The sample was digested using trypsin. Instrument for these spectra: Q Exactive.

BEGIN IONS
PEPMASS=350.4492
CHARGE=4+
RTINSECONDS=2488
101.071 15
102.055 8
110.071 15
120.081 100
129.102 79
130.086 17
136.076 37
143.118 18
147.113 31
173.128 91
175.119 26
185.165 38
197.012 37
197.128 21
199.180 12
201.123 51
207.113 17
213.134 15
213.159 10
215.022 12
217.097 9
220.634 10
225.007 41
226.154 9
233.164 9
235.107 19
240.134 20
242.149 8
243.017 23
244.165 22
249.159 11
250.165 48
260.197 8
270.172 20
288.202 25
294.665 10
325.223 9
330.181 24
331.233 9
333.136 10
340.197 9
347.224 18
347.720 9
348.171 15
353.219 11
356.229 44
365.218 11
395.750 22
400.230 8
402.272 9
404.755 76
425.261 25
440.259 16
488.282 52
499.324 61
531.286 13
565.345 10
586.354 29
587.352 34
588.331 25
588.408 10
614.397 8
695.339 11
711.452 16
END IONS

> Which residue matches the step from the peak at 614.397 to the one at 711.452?
That is a gap of 97.055, so it matches proline (P) (residue mass 97.053).

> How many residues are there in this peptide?
12 residues long.

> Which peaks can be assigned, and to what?
147.11 [y1 +K]; 244.17 [y2 +P]; 614.40 [y5 +NKK]; 711.45 [y6 +P]; 356.23 [y6^2]; 404.76 [y7^2 +P]; 270.17 [y7^3]; 235.11 [b2 +FS]; 129.10 [y1-H2O]; 130.09 [y1-NH3]; 226.15 [y2-H2O]; 217.10 [b2-H2O]; 330.18 [b3-H2O]; 207.11 [a2]; 340.20 [internal PNK]; 565.35 [internal PPNKK]; 101.07 [immonium Q]; 120.08 [immonium F]

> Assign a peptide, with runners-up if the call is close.
1) FSLQDPPNKKPK (99%)

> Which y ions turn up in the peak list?
y1, y2, y5, y6 and y7.

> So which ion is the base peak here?
That peak, m/z 120.081, is immonium F: the immonium ion of phenylalanine.

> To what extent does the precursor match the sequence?
Computed m/z 350.4490, giving +0.7 ppm error.